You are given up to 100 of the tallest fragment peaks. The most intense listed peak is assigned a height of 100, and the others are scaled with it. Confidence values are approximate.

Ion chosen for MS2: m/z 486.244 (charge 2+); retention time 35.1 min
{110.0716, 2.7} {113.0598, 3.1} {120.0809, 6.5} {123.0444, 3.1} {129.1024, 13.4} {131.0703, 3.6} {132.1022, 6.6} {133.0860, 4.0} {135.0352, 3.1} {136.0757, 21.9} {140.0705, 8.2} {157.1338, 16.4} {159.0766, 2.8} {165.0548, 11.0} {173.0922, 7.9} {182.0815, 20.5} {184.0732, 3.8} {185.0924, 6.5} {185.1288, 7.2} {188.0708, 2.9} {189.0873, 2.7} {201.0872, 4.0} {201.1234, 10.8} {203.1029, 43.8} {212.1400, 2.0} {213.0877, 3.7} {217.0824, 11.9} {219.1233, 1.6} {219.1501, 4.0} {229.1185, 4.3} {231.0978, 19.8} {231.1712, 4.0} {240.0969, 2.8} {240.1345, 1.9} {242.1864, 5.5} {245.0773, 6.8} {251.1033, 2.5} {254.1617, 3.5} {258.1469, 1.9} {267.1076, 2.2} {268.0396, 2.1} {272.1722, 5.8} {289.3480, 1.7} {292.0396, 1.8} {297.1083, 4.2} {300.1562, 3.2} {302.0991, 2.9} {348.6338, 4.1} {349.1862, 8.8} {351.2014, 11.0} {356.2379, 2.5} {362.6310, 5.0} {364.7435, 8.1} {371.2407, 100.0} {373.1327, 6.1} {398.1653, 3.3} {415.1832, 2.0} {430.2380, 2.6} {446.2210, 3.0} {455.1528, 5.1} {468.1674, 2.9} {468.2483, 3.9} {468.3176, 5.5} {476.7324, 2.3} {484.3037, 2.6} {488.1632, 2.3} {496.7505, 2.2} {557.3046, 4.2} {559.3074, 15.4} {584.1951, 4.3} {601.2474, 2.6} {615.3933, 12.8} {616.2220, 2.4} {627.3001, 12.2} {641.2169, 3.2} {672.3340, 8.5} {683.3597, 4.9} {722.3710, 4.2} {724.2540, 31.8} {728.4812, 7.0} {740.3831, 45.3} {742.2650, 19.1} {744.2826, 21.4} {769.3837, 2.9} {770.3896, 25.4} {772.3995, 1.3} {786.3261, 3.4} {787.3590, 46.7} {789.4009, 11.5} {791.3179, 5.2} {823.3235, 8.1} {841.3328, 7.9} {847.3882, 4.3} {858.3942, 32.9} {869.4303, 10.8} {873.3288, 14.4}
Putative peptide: IADDADPRV
Probability correct: 99%
Formula: C40H66N12O16
Intensity explained: 26%
Cleavages seen: 5 of 8
Protein match: Zinc finger CCCH-type antiviral protein 1 (ZC3HAV1, Q7Z2W4)
Position in protein: 478-486
Residues the ladder does not order: A5-D6, P7-V9
Fragment annotation: 371.2407 is y3+, 557.3046 is y5+, 672.3340 is y6+, 787.3590 is y7+, 858.3942 is y8+, 185.1288 is b2+, 300.1562 is b3+, 415.1832 is b4+, 601.2474 is b6+, 157.1338 is a2+, 302.0991 is int ADD
Apparently also in the isolation window: TELKTTDY, 2+, precursor 485.74. Ions: 182.0815 is y1+, 231.0978 is b2+, 297.1083 is y2+, 627.3001 is y5+, 740.3831 is y6+, 789.4009 is b7+, 869.4303 is y7+

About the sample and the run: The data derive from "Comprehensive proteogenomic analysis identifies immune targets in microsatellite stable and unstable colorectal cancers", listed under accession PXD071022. The biological material was derived from Homo sapiens. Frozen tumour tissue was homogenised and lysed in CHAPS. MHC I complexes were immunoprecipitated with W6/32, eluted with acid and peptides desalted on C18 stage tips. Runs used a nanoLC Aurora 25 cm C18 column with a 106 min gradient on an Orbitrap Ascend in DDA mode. The sample: material: primary tumor tissue (large intestine); clinical group: colorectal adenocarcinoma; extract: HLA class I peptides (W6/32 immunoprecipitation). Take into account that no protease digestion was applied to these peptides. Spectrometer: Orbitrap Ascend.